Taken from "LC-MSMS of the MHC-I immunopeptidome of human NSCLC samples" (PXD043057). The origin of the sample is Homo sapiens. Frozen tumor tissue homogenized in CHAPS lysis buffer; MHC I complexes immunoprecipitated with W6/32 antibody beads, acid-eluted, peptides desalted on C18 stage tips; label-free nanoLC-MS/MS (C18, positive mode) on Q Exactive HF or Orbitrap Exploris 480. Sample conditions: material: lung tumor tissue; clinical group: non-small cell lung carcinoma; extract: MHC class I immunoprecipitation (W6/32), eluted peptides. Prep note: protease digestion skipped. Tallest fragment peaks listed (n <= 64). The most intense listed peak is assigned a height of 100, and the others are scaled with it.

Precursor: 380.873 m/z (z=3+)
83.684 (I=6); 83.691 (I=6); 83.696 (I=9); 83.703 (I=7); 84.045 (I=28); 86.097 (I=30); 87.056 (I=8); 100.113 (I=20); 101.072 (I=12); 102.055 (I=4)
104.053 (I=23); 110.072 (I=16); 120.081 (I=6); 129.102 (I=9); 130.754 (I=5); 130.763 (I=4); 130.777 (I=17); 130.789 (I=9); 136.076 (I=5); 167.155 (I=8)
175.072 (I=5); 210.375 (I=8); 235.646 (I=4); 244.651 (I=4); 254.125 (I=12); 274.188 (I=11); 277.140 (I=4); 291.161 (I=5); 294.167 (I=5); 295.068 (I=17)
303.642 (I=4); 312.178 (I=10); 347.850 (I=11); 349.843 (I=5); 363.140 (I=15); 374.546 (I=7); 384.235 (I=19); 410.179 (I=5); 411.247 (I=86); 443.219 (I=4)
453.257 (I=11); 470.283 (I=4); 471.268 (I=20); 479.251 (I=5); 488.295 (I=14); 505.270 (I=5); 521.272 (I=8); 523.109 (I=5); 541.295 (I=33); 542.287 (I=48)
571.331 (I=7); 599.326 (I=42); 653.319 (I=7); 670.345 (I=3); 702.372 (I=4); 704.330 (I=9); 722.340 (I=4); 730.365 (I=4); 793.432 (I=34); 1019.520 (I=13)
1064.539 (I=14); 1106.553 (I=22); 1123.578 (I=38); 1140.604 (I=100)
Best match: NRISQMHRV
Match confidence: 99%
Molecular formula: C46H81N19O13S
Calculated mass: 1139.5982 Da
Explained intensity: 54%
Bond coverage: 5 of 8
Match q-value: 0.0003
Source protein: Collagen alpha-3(VI) chain (COL6A3, P12111)
Position in protein: 1867-1875
Taxon: Homo sapiens
Measured neutral mass: 1139.597 Da
Residues the ladder does not order: N1-I3, R8-V9
Marked peaks: y2 = 274.19; y3 = 411.25; y4 = 542.29; y5 = 670.35; b3 = 384.24; b4 = 471.27; b5 = 599.33; b6 = 730.37; y5-17 = 653.32; y8-17^2 = 505.27; b2-17 = 254.13; b4-18 = 453.26; b5-18^2 = 291.16; a1 = 87.06; a5 = 571.33; a6 = 702.37; prec = 1140.60; imm(Q-17) = 84.05; imm(L/I) = 86.10; imm(Q) = 101.07; imm(M) = 104.05; imm(H) = 110.07